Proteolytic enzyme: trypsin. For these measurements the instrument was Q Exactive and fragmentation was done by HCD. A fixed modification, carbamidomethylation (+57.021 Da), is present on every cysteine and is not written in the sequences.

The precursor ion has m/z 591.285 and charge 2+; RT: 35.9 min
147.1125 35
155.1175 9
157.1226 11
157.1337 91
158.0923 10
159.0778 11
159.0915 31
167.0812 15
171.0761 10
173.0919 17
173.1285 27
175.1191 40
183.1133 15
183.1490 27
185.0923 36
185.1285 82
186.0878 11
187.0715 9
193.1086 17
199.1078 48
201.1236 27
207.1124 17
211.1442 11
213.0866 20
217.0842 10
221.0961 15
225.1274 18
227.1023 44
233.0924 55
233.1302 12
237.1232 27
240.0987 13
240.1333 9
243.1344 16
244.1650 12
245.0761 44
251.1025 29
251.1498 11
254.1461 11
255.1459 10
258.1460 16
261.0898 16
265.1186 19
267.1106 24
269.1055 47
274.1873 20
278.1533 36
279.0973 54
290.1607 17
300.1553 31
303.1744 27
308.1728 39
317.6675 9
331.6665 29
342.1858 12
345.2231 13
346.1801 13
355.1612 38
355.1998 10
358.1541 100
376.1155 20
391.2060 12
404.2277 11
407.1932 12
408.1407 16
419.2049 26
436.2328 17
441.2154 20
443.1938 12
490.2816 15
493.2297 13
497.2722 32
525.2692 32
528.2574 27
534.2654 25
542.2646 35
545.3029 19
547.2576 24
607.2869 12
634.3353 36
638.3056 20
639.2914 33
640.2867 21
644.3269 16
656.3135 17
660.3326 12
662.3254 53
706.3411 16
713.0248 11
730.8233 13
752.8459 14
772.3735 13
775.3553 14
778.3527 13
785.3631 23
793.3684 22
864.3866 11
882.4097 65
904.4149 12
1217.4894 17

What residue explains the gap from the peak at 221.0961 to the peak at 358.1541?
The difference is 137.0580, which corresponds to histidine (H), residue mass 137.0589.

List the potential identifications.
LADPEQGLHMA
P(correct): 0.99

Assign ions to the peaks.
221.0961: y2
358.1541: y3
528.2574: y5
656.3135: y6
785.3631: y7
882.4097: y8
185.1285: b2
300.1553: b3
639.2914: y6-NH3
864.3866: y8-H2O
157.1337: a2
308.1728: int GLH
355.1612: int PEQ
436.2328: int QGLH
525.2692: int PEQGL
662.3254: int PEQGLH

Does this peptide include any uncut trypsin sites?
Missed sites: 0.

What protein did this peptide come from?
Trehalose-phosphatase (MMYC01_201933, A0A175WCT4), residues 819 to 829.